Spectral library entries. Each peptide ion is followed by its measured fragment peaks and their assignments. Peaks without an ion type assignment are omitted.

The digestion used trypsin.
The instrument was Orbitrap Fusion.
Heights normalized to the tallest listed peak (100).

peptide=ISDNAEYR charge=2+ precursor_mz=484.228
{"mz": 102.055, "int": 2} imm(E)
{"mz": 136.075, "int": 4} imm(Y)
{"mz": 158.092, "int": 2} y1-NH3
{"mz": 173.128, "int": 26} a2
{"mz": 175.071, "int": 2} internal SD-CO
{"mz": 175.118, "int": 9} y1
{"mz": 183.112, "int": 2} b2-H2O
{"mz": 201.123, "int": 19} b2
{"mz": 203.065, "int": 3} internal SD
{"mz": 230.078, "int": 2} internal DN
{"mz": 298.139, "int": 2} b3-H2O
{"mz": 316.149, "int": 2} b3
{"mz": 317.110, "int": 2} internal SDN
{"mz": 321.155, "int": 3} y2-NH3
{"mz": 338.182, "int": 22} y2
{"mz": 388.148, "int": 2} internal SDNA
{"mz": 427.686, "int": 1} y7^2
{"mz": 467.224, "int": 13} y3
{"mz": 538.262, "int": 14} y4
{"mz": 635.281, "int": 3} y5-NH3
{"mz": 652.304, "int": 32} y5
{"mz": 750.305, "int": 5} y6-NH3
{"mz": 767.330, "int": 59} y6
{"mz": 836.353, "int": 7} y7-H2O
{"mz": 837.342, "int": 11} y7-NH3
{"mz": 854.362, "int": 100} y7
Certainty: near certain

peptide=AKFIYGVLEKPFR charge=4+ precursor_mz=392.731
{"mz": 136.075, "int": 100} imm(Y)
{"mz": 157.097, "int": 9} internal GV
{"mz": 165.102, "int": 3} b3-H2O^2
{"mz": 175.119, "int": 13} y1
{"mz": 183.112, "int": 2} b2-NH3
{"mz": 185.165, "int": 7} internal VL-CO
{"mz": 193.097, "int": 1} internal YG-CO
{"mz": 200.139, "int": 13} b2
{"mz": 210.123, "int": 2} y3^2
{"mz": 213.159, "int": 2} internal VL
{"mz": 215.139, "int": 13} internal LE-CO
{"mz": 221.092, "int": 7} internal YG
{"mz": 233.164, "int": 12} internal FI-CO
{"mz": 243.134, "int": 11} internal LE
{"mz": 245.128, "int": 2} internal PF
{"mz": 261.160, "int": 4} internal FI
{"mz": 263.826, "int": 2} y6^3
{"mz": 265.658, "int": 4} y4-NH3^2
{"mz": 270.181, "int": 9} internal GVL
{"mz": 274.171, "int": 11} y4^2
{"mz": 305.163, "int": 2} y2-NH3
{"mz": 320.160, "int": 5} internal YGV
{"mz": 322.187, "int": 4} y2
{"mz": 329.197, "int": 8} b3-H2O
{"mz": 329.687, "int": 16} y5-H2O^2
{"mz": 338.692, "int": 7} y5^2
{"mz": 347.207, "int": 14} b3
{"mz": 388.223, "int": 2} p-H2O^4
{"mz": 389.255, "int": 8} internal KFI
{"mz": 395.235, "int": 68} y6^2
{"mz": 401.230, "int": 2} y3-H2O
{"mz": 402.214, "int": 8} y3-NH3
{"mz": 419.240, "int": 94} y3
{"mz": 432.297, "int": 9} a4
{"mz": 442.280, "int": 2} b4-H2O
{"mz": 443.266, "int": 5} b4-NH3
{"mz": 444.769, "int": 13} y7^2
{"mz": 460.292, "int": 28} b4
{"mz": 464.275, "int": 2} y8-H2O^2
{"mz": 473.279, "int": 55} y8^2
{"mz": 481.244, "int": 2} internal FIYG
{"mz": 530.310, "int": 4} y4-NH3
{"mz": 547.335, "int": 65} y4
{"mz": 552.317, "int": 1} internal KFIY
{"mz": 554.811, "int": 13} y9^2
{"mz": 652.380, "int": 2} a6
{"mz": 658.367, "int": 5} y5-H2O
{"mz": 659.355, "int": 3} y5-NH3
{"mz": 676.377, "int": 64} y5
{"mz": 680.376, "int": 10} b6
{"mz": 771.449, "int": 2} y6-H2O
{"mz": 772.435, "int": 3} y6-NH3
{"mz": 779.445, "int": 1} b7
{"mz": 789.460, "int": 44} y6
{"mz": 888.523, "int": 1} y7
{"mz": 945.549, "int": 3} y8
Certainty: near certain

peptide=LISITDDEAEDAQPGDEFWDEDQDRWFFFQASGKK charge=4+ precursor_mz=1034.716
{"mz": 159.076, "int": 5} internal AS
{"mz": 159.090, "int": 3} imm(W)
{"mz": 173.128, "int": 5} internal IS-CO
{"mz": 187.070, "int": 7} internal DA
{"mz": 199.180, "int": 37} a2
{"mz": 200.102, "int": 5} internal AQ
{"mz": 201.085, "int": 4} internal EA
{"mz": 201.122, "int": 5} internal IS
{"mz": 227.174, "int": 17} b2
{"mz": 245.076, "int": 5} internal DE
{"mz": 270.108, "int": 8} internal PGD
{"mz": 296.195, "int": 8} b3-H2O
{"mz": 314.207, "int": 11} b3
{"mz": 315.129, "int": 6} internal DAQ
{"mz": 316.112, "int": 7} internal DEA
{"mz": 332.110, "int": 5} internal TDD
{"mz": 399.151, "int": 10} internal PGDE
{"mz": 409.281, "int": 7} b4-H2O
{"mz": 417.196, "int": 4} internal SITD
{"mz": 445.154, "int": 4} internal DEAE
{"mz": 528.341, "int": 5} b5
{"mz": 732.298, "int": 4} internal PGDEFW
{"mz": 758.385, "int": 4} b7
{"mz": 822.921, "int": 5} y13^2
{"mz": 869.428, "int": 5} b8-H2O
{"mz": 880.427, "int": 6} y14^2
{"mz": 887.423, "int": 9} b8
{"mz": 912.409, "int": 58} y22^3
{"mz": 944.951, "int": 10} y15^2
{"mz": 1002.462, "int": 11} y16^2
{"mz": 1002.971, "int": 22} y16^2 iso1
{"mz": 1087.510, "int": 9} b10
{"mz": 1095.504, "int": 21} y17^2
{"mz": 1169.034, "int": 13} y18^2
{"mz": 1202.540, "int": 15} b11
{"mz": 1225.035, "int": 6} y19-NH3^2
{"mz": 1233.553, "int": 15} y19^2
{"mz": 1273.577, "int": 6} b12
{"mz": 1291.076, "int": 8} y20^2
{"mz": 1319.580, "int": 8} y21^2
{"mz": 1320.084, "int": 18} y21^2 iso1
{"mz": 1359.112, "int": 6} y22-H2O^2
{"mz": 1359.597, "int": 14} y22-NH3^2
{"mz": 1368.108, "int": 100} y22^2
{"mz": 1423.644, "int": 8} y23-NH3^2
Certainty: near certain

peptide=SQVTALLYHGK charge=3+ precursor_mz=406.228
{"mz": 129.102, "int": 5} y1-H2O
{"mz": 136.075, "int": 14} imm(Y)
{"mz": 145.097, "int": 35} internal TA-CO
{"mz": 157.133, "int": 11} internal AL-CO
{"mz": 173.092, "int": 29} internal TA
{"mz": 173.128, "int": 29} internal VT-CO
{"mz": 183.112, "int": 32} internal VT-H2O
{"mz": 185.128, "int": 6} internal AL
{"mz": 186.123, "int": 4} y2-H2O
{"mz": 188.103, "int": 5} a2
{"mz": 195.087, "int": 11} internal HG
{"mz": 198.087, "int": 5} b2-H2O
{"mz": 199.071, "int": 13} b2-NH3
{"mz": 201.123, "int": 22} internal VT
{"mz": 204.134, "int": 23} y2
{"mz": 216.097, "int": 96} b2
{"mz": 252.632, "int": 6} y4^2
{"mz": 254.149, "int": 26} internal VTA-H2O
{"mz": 272.160, "int": 6} internal VTA
{"mz": 273.134, "int": 6} internal YH-CO
{"mz": 286.176, "int": 14} internal TAL
{"mz": 298.139, "int": 3} b3-NH3
{"mz": 298.211, "int": 4} internal ALL
{"mz": 301.129, "int": 37} internal YH
{"mz": 309.174, "int": 10} y5^2
{"mz": 315.166, "int": 8} b3
{"mz": 323.182, "int": 14} y3-H2O
{"mz": 341.193, "int": 79} y3
{"mz": 358.151, "int": 5} internal YHG
{"mz": 365.716, "int": 15} y6^2
{"mz": 385.246, "int": 3} internal VTAL
{"mz": 398.203, "int": 4} b4-H2O
{"mz": 399.260, "int": 4} internal TALL
{"mz": 401.234, "int": 13} y7^2
{"mz": 414.213, "int": 20} internal LYH
{"mz": 442.752, "int": 6} y8-H2O^2
{"mz": 451.758, "int": 18} y8^2
{"mz": 486.246, "int": 5} y4-H2O
{"mz": 487.249, "int": 6} b5
{"mz": 492.286, "int": 3} y9-H2O^2
{"mz": 501.291, "int": 6} y9^2
{"mz": 504.256, "int": 88} y4
{"mz": 527.296, "int": 5} internal LLYH
{"mz": 556.316, "int": 3} y10-H2O^2
{"mz": 556.809, "int": 4} y10-NH3^2
{"mz": 617.339, "int": 100} y5
{"mz": 730.423, "int": 81} y6
{"mz": 801.460, "int": 71} y7
{"mz": 884.490, "int": 4} y8-H2O
{"mz": 902.506, "int": 36} y8
Certainty: near certain